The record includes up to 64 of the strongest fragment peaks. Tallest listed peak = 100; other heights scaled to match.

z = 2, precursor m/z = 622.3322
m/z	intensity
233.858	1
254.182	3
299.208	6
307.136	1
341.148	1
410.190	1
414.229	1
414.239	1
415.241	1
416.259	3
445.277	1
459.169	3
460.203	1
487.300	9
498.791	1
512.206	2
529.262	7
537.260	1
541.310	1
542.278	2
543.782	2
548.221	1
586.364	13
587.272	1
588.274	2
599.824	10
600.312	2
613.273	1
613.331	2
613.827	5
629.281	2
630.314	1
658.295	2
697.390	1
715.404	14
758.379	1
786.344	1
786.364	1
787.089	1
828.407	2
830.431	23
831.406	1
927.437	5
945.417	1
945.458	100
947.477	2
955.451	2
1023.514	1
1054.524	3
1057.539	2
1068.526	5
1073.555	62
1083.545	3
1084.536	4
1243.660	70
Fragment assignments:
299.208: b(2)
414.239: b(3)
416.259: y(3)
459.169: DDEV internal
487.300: y(4)
529.262: b(4)
586.364: y(5)
613.331: parent-H2O²⁺
613.827: parent-NH3²⁺
658.295: b(5)
697.390: y(6)-H2O
715.404: y(6)
828.407: b(7)
830.431: y(7)
927.437: y(8)-H2O
945.458: y(8)
1073.555: y(9)
1243.660: parent
Likeliest peptide: [Carbamidomethyl]-LKDDEVAQLR, 75%
Measured neutral mass: 1242.650 Da

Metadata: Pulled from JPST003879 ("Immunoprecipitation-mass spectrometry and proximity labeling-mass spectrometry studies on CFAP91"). In terms of species, the sample is from Mus musculus. Recorded for this sample: method: nanoLC-MS/MS, timsTOF Pro. Peptides were produced with trypsin as the protease.